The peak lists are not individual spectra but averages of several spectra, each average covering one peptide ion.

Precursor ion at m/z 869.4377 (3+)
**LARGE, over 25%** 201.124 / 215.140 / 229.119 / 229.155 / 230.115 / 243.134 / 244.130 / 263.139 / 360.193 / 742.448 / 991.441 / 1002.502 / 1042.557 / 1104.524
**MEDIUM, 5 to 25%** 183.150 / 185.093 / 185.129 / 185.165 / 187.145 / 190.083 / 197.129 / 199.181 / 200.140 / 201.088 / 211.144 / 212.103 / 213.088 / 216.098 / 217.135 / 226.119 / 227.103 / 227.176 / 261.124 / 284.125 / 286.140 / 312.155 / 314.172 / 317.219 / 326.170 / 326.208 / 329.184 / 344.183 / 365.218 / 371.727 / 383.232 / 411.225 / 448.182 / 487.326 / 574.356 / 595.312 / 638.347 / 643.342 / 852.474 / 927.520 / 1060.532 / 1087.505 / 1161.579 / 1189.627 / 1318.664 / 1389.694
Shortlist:
- IELGGENYDIIAEFN[Deamidated]GQPASGLGIK | 0.99
Mods: deamidation on N15
Monoisotopic mass: 2605.2912 Da
Matched intensity: 37%
Species: Escherichia coli
Ions assigned: 215.140 is a(2), 216.098 is internal-ASG, 243.134 is b(2), 314.172 is internal-IAE, 317.219 is y(3), 329.184 is internal-ASGL, 371.727 is y(8)++, 448.182 is internal-FN[Deamidated]GQ, 487.326 is y(5), 574.356 is y(6), 595.312 is y(12)++, 742.448 is y(8), 927.520 is y(10), 991.441 is b(9), 1042.557 is y(11), 1087.505 is b(10)-NH3, 1104.524 is b(10), 1189.627 is y(12), 1318.664 is y(13), 1389.694 is y(14)

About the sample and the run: organism=Escherichia coli. Fragmentation used: HCD.